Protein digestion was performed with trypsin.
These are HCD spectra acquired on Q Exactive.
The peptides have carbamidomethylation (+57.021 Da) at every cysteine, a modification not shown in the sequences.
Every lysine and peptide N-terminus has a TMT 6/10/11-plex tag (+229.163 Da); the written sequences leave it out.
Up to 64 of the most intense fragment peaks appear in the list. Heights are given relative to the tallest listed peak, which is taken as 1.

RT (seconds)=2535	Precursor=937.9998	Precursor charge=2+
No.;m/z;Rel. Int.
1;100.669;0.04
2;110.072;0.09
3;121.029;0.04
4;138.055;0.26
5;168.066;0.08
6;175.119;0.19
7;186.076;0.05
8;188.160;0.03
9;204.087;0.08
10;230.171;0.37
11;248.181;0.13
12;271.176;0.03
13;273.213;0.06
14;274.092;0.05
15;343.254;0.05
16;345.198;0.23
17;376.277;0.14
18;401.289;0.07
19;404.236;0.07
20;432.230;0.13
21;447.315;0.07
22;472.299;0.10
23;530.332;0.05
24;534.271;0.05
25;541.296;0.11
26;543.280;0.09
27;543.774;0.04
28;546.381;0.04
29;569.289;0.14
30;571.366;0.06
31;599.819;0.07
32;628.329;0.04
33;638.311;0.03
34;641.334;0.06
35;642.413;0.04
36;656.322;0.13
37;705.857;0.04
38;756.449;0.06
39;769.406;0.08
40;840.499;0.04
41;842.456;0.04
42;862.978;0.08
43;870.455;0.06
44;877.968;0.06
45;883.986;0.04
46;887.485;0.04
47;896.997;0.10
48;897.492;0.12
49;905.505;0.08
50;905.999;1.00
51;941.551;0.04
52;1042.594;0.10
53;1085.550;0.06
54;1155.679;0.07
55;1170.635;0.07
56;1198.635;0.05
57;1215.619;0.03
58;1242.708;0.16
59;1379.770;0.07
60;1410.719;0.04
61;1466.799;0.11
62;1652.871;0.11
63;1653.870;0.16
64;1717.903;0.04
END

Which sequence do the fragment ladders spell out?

The precursor at m/z 937.9998, charge 2+, has a neutral mass of 1873.985 Da.

y ladder as read from the C-terminus, with water plus a proton (19.018) as the base:
y1 175.119: +156.101 = R
y3 401.289: +226.170 = perhaps L/I + L/I
y4 530.332: +129.043 = E
From the final y ion to the whole peptide (MH+): 1344.66 = unidentified residues

The b series is read from the N-terminus and starts from a proton (1.007):
b1 345.198: +344.191 = D with the terminal +229.16
b2 432.230: +87.032 = S
b3 569.289: +137.059 = H
b4 656.322: +87.033 = S
b5 769.406: +113.084 = L/I
b6 870.455: +101.049 = T
b8 1085.550: +215.095 = tentatively N + T, or Q + S, order unknown
b9 1198.635: +113.085 = L/I

From b 1198.635, y 530.332 and the neutral mass: 147.03 = M(+15.99)

Reading, N- to C-terminus: DSHSLT[215.095 Da]LM(+15.99)E[226.170 Da]R (unresolved stretches are given as masses). Leu and Ile weigh the same, so both are written L.

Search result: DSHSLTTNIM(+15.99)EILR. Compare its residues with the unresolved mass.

215.095 Da is TN, whose residues add up to 215.091.
226.170 Da is IL, whose residues add up to 226.168.
Its calculated mass is 1873.977 Da, and the precursor gives 1873.985.

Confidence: 0.99
Matched peaks:
m/z 110.072: immonium H
m/z 175.119: y1
m/z 230.171: tag ion
m/z 271.176: y2-17
m/z 345.198: b1
m/z 401.289: y3
m/z 404.236: a2
m/z 432.230: b2
m/z 530.332: y4
m/z 534.271: b8-18^2+
m/z 541.296: a3
m/z 543.280: b8^2+
m/z 569.289: b3
m/z 599.819: b9^2+
m/z 628.329: a4
m/z 638.311: b4-18
m/z 656.322: b4
m/z 769.406: b5
m/z 840.499: y7-64
m/z 842.456: a6
m/z 870.455: b6
m/z 905.999: precursor-64^2+
m/z 941.551: y8-64
m/z 1042.594: y9-64
m/z 1085.550: b8
m/z 1155.679: y10-64
m/z 1170.635: a9
m/z 1198.635: b9
m/z 1242.708: y11-64
m/z 1379.770: y12-64
m/z 1410.719: b11-64
m/z 1466.799: y13-64